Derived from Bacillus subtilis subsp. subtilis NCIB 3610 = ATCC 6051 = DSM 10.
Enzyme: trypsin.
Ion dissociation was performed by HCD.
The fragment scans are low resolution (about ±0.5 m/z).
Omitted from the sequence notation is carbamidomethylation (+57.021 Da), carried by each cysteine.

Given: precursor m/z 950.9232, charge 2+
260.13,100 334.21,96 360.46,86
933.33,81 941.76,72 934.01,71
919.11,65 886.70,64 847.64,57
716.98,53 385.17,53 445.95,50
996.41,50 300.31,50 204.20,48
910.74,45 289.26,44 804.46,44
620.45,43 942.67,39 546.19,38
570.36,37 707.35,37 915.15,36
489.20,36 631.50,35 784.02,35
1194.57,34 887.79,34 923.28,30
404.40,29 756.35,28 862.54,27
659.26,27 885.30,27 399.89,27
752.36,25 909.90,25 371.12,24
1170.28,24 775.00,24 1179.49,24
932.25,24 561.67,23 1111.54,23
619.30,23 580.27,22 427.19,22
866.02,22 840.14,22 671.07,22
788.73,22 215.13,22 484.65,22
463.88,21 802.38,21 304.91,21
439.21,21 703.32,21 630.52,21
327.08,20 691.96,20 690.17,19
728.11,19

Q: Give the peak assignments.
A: 260.13 y2, 334.21 b3, 371.12 y3-H2O, 580.27 b5-H2O, 707.35 y6, 866.02 y14++, 923.28 y8, 941.76 p-H2O++, 1194.57 b10

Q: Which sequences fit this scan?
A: IGYYTQDHSEM(ox)NGELK
P(correct): 98%
Could also be: none

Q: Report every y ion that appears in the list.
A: y2, y6, y8 and y14.

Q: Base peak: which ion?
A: Ion y2 is the peak at m/z 260.13: the last 2 residues (LK), charge 1+.